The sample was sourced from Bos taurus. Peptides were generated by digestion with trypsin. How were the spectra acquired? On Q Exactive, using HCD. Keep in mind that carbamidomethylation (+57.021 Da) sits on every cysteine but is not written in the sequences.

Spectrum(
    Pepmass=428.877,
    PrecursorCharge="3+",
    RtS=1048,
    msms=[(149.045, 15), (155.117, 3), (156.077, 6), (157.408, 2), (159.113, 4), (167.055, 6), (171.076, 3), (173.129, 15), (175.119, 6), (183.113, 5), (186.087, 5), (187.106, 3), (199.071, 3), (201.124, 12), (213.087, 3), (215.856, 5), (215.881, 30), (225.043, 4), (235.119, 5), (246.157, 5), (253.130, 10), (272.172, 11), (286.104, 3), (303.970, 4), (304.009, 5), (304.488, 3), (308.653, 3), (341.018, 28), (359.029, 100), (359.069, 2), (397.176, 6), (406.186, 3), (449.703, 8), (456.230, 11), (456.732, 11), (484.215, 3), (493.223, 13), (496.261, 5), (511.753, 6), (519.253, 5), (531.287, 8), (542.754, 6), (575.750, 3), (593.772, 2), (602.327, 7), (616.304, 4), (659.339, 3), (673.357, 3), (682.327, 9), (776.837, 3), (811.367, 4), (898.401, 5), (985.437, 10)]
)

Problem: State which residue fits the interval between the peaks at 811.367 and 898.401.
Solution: The difference is 87.034, which corresponds to serine (S), residue mass 87.032.

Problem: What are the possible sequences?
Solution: VTVSSEGESHPR - 99%

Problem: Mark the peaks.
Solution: a2 = 173.129, y1 = 175.119, b2-H2O = 183.113, b2 = 201.124, y2 = 272.172, y7-H2O^2 = 397.176, y7^2 = 406.186, y8^2 = 449.703, y9-H2O^2 = 484.215, y9^2 = 493.223, y4 = 496.261, y10^2 = 542.754, y6 = 682.327, y7 = 811.367, y8 = 898.401, y9 = 985.437

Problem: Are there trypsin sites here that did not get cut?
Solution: None.